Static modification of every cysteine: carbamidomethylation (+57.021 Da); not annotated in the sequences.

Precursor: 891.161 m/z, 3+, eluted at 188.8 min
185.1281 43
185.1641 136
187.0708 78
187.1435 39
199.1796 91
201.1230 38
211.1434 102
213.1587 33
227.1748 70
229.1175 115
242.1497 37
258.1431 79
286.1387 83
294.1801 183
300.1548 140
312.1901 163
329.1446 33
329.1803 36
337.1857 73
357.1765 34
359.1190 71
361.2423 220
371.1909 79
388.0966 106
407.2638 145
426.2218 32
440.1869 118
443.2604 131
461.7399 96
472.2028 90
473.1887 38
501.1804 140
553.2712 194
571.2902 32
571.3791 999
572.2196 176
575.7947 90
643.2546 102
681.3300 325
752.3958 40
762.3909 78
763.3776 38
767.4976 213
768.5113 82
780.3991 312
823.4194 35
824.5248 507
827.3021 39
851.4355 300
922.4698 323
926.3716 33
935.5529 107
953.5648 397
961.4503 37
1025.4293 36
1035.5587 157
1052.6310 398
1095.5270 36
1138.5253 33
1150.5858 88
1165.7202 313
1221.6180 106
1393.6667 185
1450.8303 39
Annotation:
- 361.2423: y3 +TIK
- 571.3791: y5 +PI
- 767.4976: y7 +PV
- 824.5248: y8 +G
- 953.5648: y9 +E
- 1052.6310: y10 +V
- 1165.7202: y11 +I
- 440.1869: b4
- 553.2712: b5 +L
- 681.3300: b6 +Q
- 780.3991: b7 +V
- 851.4355: b8 +A
- 426.2218: b8++
- 922.4698: b9 +A
- 461.7399: b9++
- 1035.5587: b10 +L
- 1150.5858: b11 +D
- 575.7947: b11++
- 1221.6180: b12 +A
- 1393.6667: b14 +N(+0.98)G
- 935.5529: y9-H2O
- 762.3909: b7-H2O
- 763.3776: b7-NH3
- 185.1281: AL internal
- 185.1641: IV-CO internal
- 187.0708: DA internal
- 199.1796: II-CO internal
- 201.1230: LD-CO internal
- 211.1434: PI internal
- 213.1587: IV internal
- 227.1748: II internal
- 229.1175: LD internal
- 242.1497: LQ internal
- 286.1387: N(+0.98)GI internal
- 294.1801: PVP internal
- 300.1548: ALD internal
- 312.1901: PIT internal
- 357.1765: AN(+0.98)GI internal
- 359.1190: DAN(+0.98)G internal
- 371.1909: AALD internal
- 407.2638: PVPI internal
Matches: {"STHNLQVAALDAN(+0.98)GIIVEGPVPITIK": "99%"}
PTMs: deamidation on N13 | Calculated monoisotopic mass: 2670.4592 Da | Matched intensity: 83% | Bond coverage: 17 of 25 | From protein: Cadherin-17 (CDH17, Q12864) | Observed mass: 2670.461 Da | Order taken from the database: S1-N4, N13-G14, P20-V21, P22-I23, T24-K26

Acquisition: The sample analysed here came from Homo sapiens. Recorded for this sample: material: colon mucosa biopsy (sigmoid); clinical group: ulcerative colitis (non-inflamed tissue); method: nanoLC C18, Q Exactive Plus, positive DDA, label-free. enzyme=trypsin. MS/MS fragmentation: HCD.